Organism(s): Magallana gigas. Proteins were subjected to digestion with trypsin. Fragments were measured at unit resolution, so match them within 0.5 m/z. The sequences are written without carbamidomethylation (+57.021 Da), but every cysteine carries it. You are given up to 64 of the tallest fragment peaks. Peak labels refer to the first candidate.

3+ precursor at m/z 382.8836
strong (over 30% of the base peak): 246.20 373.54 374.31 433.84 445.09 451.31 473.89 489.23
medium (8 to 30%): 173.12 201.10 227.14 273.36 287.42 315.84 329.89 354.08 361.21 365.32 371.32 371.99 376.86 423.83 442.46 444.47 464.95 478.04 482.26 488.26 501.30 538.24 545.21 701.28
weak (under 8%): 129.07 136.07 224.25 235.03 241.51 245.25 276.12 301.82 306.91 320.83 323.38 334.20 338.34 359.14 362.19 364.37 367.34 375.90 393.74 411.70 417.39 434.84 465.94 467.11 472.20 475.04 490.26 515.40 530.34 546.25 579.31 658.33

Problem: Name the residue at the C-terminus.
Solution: Lysine, K.

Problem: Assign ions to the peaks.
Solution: y2 at 246.20; y3 at 361.21; y4 at 489.23; y5(2+) at 301.82; y8(2+) at 473.89; y9(2+) at 530.34; y9(3+) at 354.08; b2 at 201.10; b5 at 545.21; b5(2+) at 273.36; b6 at 658.33; b6(2+) at 329.89; b7(2+) at 393.74; b8(2+) at 451.31; y1-18 at 129.07; y4-17 at 472.20; b8-18(2+) at 442.46; a2 at 173.12; precursor-18(3+) at 376.86; y3+i at 362.19; y4+i at 490.26; b5+i at 546.25

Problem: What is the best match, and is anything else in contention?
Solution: SLKSELQDVK
Est. probability: 99%
Close rivals: none in contention

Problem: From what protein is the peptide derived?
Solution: Mitochondria-eating protein C-terminal domain-containing protein (CGI_10002332, K1PU25), residues 547 to 556 (not unique: other genes encoding it, 1).

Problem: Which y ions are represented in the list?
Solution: y2, y3, y4, y5, y8 and y9.